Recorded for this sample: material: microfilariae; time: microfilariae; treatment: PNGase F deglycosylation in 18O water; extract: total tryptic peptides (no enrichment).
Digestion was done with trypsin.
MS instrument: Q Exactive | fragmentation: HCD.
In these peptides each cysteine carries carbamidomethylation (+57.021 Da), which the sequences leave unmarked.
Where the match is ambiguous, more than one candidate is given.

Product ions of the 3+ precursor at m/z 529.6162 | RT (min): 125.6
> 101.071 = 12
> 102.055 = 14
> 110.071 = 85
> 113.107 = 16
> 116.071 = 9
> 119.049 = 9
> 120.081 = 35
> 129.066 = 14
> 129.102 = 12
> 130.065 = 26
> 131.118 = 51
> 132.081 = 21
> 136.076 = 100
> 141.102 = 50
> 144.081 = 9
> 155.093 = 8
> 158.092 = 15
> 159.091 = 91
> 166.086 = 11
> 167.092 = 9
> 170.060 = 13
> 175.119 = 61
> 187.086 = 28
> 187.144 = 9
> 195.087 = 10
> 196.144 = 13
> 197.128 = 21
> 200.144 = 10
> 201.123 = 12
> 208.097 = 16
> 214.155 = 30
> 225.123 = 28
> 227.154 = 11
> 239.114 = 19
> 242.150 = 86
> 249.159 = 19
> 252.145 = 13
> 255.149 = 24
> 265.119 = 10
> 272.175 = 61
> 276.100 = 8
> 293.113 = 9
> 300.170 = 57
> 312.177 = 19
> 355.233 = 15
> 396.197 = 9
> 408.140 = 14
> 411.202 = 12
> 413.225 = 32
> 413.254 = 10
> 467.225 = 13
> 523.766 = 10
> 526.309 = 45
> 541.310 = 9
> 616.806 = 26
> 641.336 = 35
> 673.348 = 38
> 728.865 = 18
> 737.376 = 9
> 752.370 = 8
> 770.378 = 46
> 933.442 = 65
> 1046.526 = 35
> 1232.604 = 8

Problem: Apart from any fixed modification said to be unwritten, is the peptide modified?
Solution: Modifications to report: none.

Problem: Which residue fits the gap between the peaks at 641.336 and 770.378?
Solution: Subtraction gives 129.042, which matches the residue mass of glutamate (E) (129.043).

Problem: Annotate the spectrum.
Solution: {"Q immonium": 101.071, "E immonium": 102.055, "H immonium": 110.071, "Y immonium": 136.076, "y1-NH3": 158.092, "W immonium": 159.091, "y1": 175.119, "a2": 214.155, "b2-NH3": 225.123, "internal TH": 239.114, "b2": 242.150, "internal YE-CO": 265.119, "internal IW-CO": 272.175, "internal YE": 293.113, "internal IW": 300.170, "y2": 312.177, "b3": 355.233, "y3-NH3": 396.197, "internal YED": 408.140, "y3": 413.225, "internal IWL": 413.254, "y7²⁺": 467.225, "y8²⁺": 523.766, "y4": 526.309, "b4": 541.310, "y9²⁺": 616.806, "y5": 641.336, "y10²⁺": 673.348, "y11-NH3²⁺": 728.865, "y11²⁺": 737.376, "y6-H2O": 752.370, "y6": 770.378, "y7": 933.442, "y8": 1046.526, "y9": 1232.604}

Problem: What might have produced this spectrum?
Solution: IQIWLYEDITHR (confidence 99%)

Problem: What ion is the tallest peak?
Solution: The annotation at m/z 136.076 is Y immonium, which stands for the immonium ion of tyrosine.

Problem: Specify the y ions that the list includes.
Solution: y1, y2, y3, y4, y5, y6, y7, y8, y9, y10 and y11.

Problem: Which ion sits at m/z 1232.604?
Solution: That peak, m/z 1232.604, is y9: the last 9 residues (WLYEDITHR), charge 1+.

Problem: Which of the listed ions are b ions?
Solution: b2, b3 and b4.